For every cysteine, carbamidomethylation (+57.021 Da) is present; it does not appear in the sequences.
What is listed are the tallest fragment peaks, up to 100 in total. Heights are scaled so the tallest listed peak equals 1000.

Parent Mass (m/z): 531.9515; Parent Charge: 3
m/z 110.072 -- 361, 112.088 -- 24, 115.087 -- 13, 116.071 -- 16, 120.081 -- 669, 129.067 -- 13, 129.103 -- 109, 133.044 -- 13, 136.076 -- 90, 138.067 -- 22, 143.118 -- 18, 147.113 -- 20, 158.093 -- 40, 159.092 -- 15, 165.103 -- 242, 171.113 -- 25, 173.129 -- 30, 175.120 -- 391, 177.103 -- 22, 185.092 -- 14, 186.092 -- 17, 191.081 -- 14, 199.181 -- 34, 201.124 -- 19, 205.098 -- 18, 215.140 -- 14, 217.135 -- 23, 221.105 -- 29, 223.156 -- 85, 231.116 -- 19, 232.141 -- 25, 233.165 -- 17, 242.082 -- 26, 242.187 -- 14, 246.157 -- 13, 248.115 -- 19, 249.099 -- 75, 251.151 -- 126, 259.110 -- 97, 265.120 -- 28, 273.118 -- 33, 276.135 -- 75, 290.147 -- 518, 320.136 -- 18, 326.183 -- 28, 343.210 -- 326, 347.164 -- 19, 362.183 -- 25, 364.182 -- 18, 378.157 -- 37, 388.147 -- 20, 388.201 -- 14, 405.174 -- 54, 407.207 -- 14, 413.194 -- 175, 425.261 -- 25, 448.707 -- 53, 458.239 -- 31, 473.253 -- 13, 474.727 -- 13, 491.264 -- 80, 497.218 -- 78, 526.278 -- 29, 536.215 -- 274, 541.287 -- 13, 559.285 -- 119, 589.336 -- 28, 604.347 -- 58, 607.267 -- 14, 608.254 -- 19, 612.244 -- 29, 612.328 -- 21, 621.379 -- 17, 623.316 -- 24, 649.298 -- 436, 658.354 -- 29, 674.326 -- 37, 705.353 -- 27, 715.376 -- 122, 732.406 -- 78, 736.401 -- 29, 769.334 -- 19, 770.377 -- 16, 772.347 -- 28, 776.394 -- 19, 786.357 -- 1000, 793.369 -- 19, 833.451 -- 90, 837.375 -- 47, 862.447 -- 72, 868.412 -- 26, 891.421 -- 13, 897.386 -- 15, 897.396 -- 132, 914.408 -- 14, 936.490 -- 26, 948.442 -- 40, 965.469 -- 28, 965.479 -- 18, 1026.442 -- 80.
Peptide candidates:
1. KGGTFLQFGVTDPAR 99%
PTMs: none
Backbone bonds with an ion: 10 of 14
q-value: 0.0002
Observed mass: 1592.833 Da
Ions assigned: R-17 immonium = 112.088, F immonium = 120.081, y1-17 = 158.093, y1 = 175.120, y2 = 246.157, b4-18 = 326.183, y3 = 343.210, y4 = 458.239, b5-18 = 473.253, b5 = 491.264, p-17^3+ = 526.278, y5 = 559.285, b6 = 604.347, y6 = 658.354, y7 = 715.376, b7 = 732.406, y8 = 862.447, b9 = 936.490

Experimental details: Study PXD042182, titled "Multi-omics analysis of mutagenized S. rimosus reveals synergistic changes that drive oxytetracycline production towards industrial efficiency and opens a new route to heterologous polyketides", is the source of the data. Sample species: Streptomyces rimosus subsp. rimosus. Conditions of this sample: material: cells. Peptides were produced with trypsin as the protease. Instrument used: Q Exactive HF. Multiply charged fragments may be listed at their singly charged m/z, since the data were charge-deconvoluted.